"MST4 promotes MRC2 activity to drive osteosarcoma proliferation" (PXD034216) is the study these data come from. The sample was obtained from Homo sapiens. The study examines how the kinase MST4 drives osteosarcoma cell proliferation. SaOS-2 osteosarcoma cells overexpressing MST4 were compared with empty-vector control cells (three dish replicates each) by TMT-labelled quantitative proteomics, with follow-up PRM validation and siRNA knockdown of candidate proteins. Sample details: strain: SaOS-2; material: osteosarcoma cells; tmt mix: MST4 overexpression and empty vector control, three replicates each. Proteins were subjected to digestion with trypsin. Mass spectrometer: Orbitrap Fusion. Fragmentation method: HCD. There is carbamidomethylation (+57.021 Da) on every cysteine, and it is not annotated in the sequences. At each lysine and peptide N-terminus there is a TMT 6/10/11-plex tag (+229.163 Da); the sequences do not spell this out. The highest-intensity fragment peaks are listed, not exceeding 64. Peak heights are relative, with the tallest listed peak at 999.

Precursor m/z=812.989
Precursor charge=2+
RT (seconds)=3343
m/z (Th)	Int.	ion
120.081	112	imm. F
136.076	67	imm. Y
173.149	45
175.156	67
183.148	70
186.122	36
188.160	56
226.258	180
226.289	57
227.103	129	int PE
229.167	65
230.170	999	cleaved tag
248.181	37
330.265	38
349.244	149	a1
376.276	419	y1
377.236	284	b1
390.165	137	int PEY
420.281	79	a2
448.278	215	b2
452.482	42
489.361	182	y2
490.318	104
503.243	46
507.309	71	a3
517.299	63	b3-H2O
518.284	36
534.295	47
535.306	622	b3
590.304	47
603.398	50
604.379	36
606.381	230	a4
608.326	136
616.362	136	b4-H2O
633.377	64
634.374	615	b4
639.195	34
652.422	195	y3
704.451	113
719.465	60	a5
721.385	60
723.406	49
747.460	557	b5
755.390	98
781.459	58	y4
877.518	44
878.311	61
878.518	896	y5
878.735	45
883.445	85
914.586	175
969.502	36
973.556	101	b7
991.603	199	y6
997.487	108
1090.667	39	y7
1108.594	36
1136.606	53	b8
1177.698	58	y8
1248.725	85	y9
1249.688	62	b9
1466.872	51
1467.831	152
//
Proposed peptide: FASVLPEYLK (99%)
Modified residues: only the fixed ones
Formula: C73[13C]8H127N13[15N]2O19
Intensity explained: 74%
Bond coverage: 9 of 9
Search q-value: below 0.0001
Source protein: Condensin-2 complex subunit G2 (NCAPG2, Q86XI2)
Protein positions: 651-660
Residues whose order the peaks leave open: none